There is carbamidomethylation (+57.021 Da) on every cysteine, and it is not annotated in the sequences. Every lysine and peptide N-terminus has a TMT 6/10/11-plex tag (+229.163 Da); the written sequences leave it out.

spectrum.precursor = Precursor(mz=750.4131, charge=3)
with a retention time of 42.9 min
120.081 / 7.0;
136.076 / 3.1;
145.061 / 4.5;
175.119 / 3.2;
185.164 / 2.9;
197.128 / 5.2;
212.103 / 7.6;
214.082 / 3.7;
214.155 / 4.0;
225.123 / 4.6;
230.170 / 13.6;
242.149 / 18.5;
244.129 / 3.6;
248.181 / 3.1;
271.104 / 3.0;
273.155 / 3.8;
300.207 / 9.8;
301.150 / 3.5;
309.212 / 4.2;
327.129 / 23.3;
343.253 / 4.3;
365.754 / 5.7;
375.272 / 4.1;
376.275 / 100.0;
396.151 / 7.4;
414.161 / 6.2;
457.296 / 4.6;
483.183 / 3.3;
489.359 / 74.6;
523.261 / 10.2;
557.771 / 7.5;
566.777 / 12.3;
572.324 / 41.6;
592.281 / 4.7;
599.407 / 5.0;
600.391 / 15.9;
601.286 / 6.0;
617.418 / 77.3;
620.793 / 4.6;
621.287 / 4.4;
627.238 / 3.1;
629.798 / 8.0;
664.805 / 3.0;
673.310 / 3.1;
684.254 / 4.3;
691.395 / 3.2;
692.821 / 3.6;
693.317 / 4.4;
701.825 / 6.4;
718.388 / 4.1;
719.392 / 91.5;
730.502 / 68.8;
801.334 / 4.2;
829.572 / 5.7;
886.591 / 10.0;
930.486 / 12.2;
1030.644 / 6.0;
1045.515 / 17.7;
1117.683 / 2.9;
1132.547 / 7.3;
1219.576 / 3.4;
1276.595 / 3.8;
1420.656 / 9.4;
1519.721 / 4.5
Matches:
- INDFPNDSSGSGVIQIK 99%
Modified residues: only the fixed ones
Precursor mass error: +3.1 ppm
Bond coverage: 15 of 16
Observed mass: 2248.217 Da
Peak identities:
376.275	y1
489.359	y2
617.418	y3
309.212	y3 2+
730.502	y4
365.754	y4 2+
829.572	y5
886.591	y6
1030.644	y8
1117.683	y9
343.253	b1
457.296	b2
572.324	b3
719.392	b4
930.486	b6
1045.515	b7
1132.547	b8
1219.576	b9
1276.595	b10
1420.656	b12
1519.721	b13
599.407	y3-H2O
600.391	y3-NH3
691.395	a4
145.061	internal-SG
212.103	internal-PN
214.155	internal-IQ-CO
242.149	internal-IQ
244.129	internal-SGV
301.150	internal-GSGV
327.129	internal-PND
414.161	internal-PNDS
120.081	imm F
230.170	cleaved tag

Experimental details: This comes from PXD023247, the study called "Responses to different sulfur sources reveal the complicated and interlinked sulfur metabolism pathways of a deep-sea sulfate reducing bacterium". Species sampled: Oceanidesulfovibrio marinus. Sample details: run type: fraction series; strain: CS1; material: cells. Digested with trypsin. Acquired on Q Exactive Plus with HCD.